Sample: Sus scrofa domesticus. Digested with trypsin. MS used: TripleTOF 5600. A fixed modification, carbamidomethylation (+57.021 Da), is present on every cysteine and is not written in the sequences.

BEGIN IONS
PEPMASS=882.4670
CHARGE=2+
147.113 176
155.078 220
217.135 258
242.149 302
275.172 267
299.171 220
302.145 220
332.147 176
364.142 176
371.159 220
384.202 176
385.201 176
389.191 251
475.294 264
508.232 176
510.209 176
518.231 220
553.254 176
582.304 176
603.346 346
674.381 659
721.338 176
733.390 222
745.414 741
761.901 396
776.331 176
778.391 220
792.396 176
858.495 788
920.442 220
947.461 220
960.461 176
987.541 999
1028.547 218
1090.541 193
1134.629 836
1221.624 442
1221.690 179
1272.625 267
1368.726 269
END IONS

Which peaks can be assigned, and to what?
- y1, 147.11
- b2, 242.15
- y3, 275.17
- b3, 299.17
- y5, 475.29
- y6, 603.35
- y7, 674.38
- y14^2, 733.39
- y8, 745.41
- y15^2, 761.90
- y9, 858.50
- y10, 987.54
- b10, 1090.54
- y11, 1134.63
- y12, 1221.62
- b12-17, 1272.63
- y13, 1368.73

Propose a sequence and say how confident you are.
IQGPFSFELAAQSIGAK
Confidence: confident, 99%

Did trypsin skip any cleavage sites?
Missed sites: 0.

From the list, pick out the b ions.
b2, b3 and b10.